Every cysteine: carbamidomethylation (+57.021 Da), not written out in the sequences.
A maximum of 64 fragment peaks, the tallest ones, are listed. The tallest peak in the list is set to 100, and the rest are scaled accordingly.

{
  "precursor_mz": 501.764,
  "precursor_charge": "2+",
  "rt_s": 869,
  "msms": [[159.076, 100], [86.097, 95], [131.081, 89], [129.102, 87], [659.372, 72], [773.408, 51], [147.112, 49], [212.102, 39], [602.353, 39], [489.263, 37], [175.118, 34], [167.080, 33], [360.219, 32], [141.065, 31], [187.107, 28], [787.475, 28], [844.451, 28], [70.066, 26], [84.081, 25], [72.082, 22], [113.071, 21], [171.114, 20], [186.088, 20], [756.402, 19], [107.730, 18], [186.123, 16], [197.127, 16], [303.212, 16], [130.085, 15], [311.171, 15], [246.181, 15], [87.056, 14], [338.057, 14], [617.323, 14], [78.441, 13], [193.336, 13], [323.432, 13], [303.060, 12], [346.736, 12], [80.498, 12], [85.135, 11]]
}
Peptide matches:
1. ASANGLENVK (very strong)
PTMs: none | Monoisotopic mass: 1001.5142 Da | Backbone bonds with an ion: 8 of 9 | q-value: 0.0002 | Protein: Heat shock protein 60 (ASPBRDRAFT_47855, A0A1L9U6L5) | Precursor neutral mass: 1001.513 Da | Order taken from the database: A1-S2
Annotation:
159.076,b2
86.097,immonium L/I
131.081,a2
129.102,y1-H2O
659.372,y6
773.408,y7
147.112,y1
212.102,b3-H2O
602.353,y5
489.263,y4
360.219,y3
141.065,b2-H2O
844.451,y8
84.081,immonium K-NH3
72.082,immonium V
171.114,int. GL
186.088,int. AN
130.085,y1-NH3
246.181,y2
87.056,immonium N

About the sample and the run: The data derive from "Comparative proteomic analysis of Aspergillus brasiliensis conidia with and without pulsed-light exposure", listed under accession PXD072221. Sampled organism(s): Aspergillus brasiliensis CBS 101740. Conditions of this sample: strain: CBS 101740; material: conidia; treatment: pulsed light; dose: 1.24 J/cm2. Proteolytic enzyme: trypsin. The measurements were made on Q Exactive HF.